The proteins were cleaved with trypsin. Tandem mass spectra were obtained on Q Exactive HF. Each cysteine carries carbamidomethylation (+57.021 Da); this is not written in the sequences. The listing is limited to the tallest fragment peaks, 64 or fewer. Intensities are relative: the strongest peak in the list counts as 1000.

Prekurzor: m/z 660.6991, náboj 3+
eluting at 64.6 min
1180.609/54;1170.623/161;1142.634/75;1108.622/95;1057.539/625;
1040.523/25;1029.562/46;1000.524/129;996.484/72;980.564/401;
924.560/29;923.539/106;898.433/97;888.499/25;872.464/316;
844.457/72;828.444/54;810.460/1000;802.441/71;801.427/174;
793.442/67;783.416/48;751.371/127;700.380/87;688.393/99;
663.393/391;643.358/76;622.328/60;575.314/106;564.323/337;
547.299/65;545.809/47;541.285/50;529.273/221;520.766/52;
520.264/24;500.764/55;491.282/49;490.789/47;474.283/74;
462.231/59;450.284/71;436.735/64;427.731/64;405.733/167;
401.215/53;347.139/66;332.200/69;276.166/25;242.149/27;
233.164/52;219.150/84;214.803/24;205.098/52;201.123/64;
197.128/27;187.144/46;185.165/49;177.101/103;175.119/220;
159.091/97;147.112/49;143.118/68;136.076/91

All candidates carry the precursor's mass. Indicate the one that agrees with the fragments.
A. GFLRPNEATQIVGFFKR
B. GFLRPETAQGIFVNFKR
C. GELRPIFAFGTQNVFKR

Answer B: GFLRPETAQGIFVNFKR. In terms of matched b and y ions, the counts are 5 for A, 24 for B and 4 for C.

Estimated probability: 0.99
Fragment annotation: y1 = 175.119 | a2 = 177.101 | b2 = 205.098 | y5^2 = 332.200 | b7^2 = 401.215 | y6^2 = 405.733 | b8-H2O^2 = 427.731 | b8^2 = 436.735 | y3 = 450.284 | b4 = 474.283 | y8^2 = 490.789 | b9^2 = 500.764 | b10-H2O^2 = 520.264 | b10-NH3^2 = 520.766 | b10^2 = 529.273 | y4-NH3 = 547.299 | y4 = 564.323 | y5 = 663.393 | b6 = 700.380 | b7-H2O = 783.416 | y6-NH3 = 793.442 | b7 = 801.427 | y6 = 810.460 | b8 = 872.464 | y15^2 = 888.499 | y7 = 923.539 | y8 = 980.564 | b9 = 1000.524 | b10-NH3 = 1040.523 | b10 = 1057.539 | y9 = 1108.622 | a11 = 1142.634 | b11 = 1170.623